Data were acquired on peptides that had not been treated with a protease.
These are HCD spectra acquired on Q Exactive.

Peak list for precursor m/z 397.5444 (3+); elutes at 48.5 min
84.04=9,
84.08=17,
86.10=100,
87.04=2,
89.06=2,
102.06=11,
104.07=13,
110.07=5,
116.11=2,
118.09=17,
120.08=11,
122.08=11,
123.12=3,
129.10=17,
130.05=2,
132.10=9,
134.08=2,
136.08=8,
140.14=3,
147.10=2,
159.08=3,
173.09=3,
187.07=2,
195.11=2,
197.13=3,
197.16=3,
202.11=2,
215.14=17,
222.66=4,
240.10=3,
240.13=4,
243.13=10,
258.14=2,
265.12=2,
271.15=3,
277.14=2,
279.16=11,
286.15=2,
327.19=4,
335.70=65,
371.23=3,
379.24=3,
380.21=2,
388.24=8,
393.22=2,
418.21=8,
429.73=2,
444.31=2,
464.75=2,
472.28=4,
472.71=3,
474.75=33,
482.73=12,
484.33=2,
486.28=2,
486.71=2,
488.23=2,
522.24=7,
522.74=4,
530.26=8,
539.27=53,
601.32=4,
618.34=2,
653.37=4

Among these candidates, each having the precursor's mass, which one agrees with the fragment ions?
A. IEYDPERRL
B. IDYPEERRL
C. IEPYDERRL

Select A (IEYDPERRL). Matched ions (b and y): 9 for A, 5 for B and 7 for C.

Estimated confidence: high, 99%
Interpreted peaks: Imm-E-H2O (84.04), Imm-L/I (86.10), Imm-E (102.06), y1+ (132.10), Imm-Y (136.08), a2+ (215.14), y3++ (222.66), b2+ (243.13), internal ER (286.15), y5-NH3++ (327.19), y5++ (335.70), y6++ (393.22), y3+ (444.31), y7++ (474.75), b8++ (530.26), y8++ (539.27), y5-NH3+ (653.37)